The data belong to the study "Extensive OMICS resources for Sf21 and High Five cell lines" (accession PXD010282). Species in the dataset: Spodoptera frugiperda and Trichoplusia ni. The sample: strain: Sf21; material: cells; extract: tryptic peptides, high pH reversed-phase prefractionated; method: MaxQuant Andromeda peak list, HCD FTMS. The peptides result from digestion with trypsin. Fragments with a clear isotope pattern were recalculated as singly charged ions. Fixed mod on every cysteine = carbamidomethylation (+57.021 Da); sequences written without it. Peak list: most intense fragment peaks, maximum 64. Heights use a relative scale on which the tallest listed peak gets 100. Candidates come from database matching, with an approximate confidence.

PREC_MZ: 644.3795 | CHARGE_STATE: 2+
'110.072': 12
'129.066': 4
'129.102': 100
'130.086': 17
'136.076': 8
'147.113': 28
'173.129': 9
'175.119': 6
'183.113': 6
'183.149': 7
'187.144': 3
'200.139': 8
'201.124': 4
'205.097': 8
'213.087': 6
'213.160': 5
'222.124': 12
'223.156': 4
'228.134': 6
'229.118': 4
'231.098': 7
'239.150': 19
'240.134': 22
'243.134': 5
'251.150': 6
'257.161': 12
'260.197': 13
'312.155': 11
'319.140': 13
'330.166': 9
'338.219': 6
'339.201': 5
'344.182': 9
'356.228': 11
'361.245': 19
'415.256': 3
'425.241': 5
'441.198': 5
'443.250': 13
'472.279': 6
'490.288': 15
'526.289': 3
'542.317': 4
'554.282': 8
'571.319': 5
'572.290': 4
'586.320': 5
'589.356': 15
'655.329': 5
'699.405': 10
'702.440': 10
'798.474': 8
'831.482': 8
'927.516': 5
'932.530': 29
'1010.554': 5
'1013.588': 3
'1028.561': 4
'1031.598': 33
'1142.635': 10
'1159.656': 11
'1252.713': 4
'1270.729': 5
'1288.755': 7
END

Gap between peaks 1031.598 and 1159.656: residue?
The gap comes to 128.058. The residue that fits is glutamine (Q), residue mass 128.059.

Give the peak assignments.
| m/z | ion |
|---|---|
| 147.113 | y1 +K |
| 260.197 | y2 +L |
| 361.245 | y3 +T |
| 490.288 | y4 +E |
| 589.356 | y5 +V |
| 702.440 | y6 +I |
| 831.482 | y7 +E |
| 932.530 | y8 +T |
| 1031.598 | y9 +V |
| 1159.656 | y10 +Q |
| 257.161 | b2 +KQ |
| 356.228 | b3 +V |
| 586.320 | b5 +TE |
| 699.405 | b6 +I |
| 798.474 | b7 +V |
| 927.516 | b8 +E |
| 1028.561 | b9 +T |
| 129.102 | y1-H2O |
| 130.086 | y1-NH3 |
| 472.279 | y4-H2O |
| 1013.588 | y9-H2O |
| 1142.635 | y10-NH3 |
| 239.150 | b2-H2O |
| 240.134 | b2-NH3 |
| 338.219 | b3-H2O |
| 339.201 | b3-NH3 |
| 1010.554 | b9-H2O |
| 173.129 | internal-VT-CO |
| 183.113 | internal-VT-H2O |
| 200.139 | internal-QV-CO |
| 201.124 | internal-VT |
| 213.087 | internal-TE-H2O |
| 213.160 | internal-IV |
| 228.134 | internal-QV |
| 229.118 | internal-VE |
| 231.098 | internal-TE |
| 243.134 | internal-EI |
| 312.155 | internal-VTE-H2O |
| 330.166 | internal-VTE |
| 344.182 | internal-TEI |
| 443.250 | internal-VTEI |

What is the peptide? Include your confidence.
KQVTEIVETLK (secure)

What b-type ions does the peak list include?
b2, b3, b5, b6, b7, b8 and b9.